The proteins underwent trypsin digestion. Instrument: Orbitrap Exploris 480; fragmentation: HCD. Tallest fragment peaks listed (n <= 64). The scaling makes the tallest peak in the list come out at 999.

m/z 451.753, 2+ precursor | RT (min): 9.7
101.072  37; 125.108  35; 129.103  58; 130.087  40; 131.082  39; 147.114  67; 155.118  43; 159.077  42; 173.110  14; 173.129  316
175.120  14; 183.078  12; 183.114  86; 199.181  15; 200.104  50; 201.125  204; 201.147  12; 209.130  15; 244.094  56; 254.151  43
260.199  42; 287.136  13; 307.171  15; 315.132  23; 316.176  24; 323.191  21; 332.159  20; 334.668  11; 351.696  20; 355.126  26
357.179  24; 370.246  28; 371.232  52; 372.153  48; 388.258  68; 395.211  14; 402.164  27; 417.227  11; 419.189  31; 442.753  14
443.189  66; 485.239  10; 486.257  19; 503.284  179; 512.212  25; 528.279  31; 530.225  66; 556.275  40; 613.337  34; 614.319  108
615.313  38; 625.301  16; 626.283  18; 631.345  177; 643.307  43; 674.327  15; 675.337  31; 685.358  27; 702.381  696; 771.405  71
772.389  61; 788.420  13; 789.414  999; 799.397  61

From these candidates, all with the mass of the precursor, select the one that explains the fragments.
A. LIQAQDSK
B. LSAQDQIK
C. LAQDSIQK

Select B (LSAQDQIK). Count the b and y ions that match: 3 for A, 12 for B and 4 for C.

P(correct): 0.99
Peak identities: 147.11 -> y1, 260.20 -> y2, 388.26 -> y3, 503.28 -> y4, 631.35 -> y5, 316.18 -> y5++, 702.38 -> y6, 351.70 -> y6++, 789.41 -> y7, 395.21 -> y7++, 201.13 -> b2, 643.31 -> b6, 129.10 -> y1-H2O, 130.09 -> y1-NH3, 370.25 -> y3-H2O, 371.23 -> y3-NH3, 486.26 -> y4-NH3, 613.34 -> y5-H2O, 614.32 -> y5-NH3, 307.17 -> y5-H2O++, 685.36 -> y6-NH3, 771.41 -> y7-H2O, 772.39 -> y7-NH3, 183.11 -> b2-H2O, 254.15 -> b3-H2O, 625.30 -> b6-H2O, 626.28 -> b6-NH3, 173.13 -> a2, 615.31 -> a6, 442.75 -> parent-H2O++, 131.08 -> internal SA-CO, 159.08 -> internal SA, 200.10 -> internal AQ, 244.09 -> internal QD, 287.14 -> internal SAQ, 315.13 -> internal AQD, 357.18 -> internal DQI, 372.15 -> internal QDQ, 402.16 -> internal SAQD, 443.19 -> internal AQDQ, 485.24 -> internal QDQI, 101.07 -> immonium Q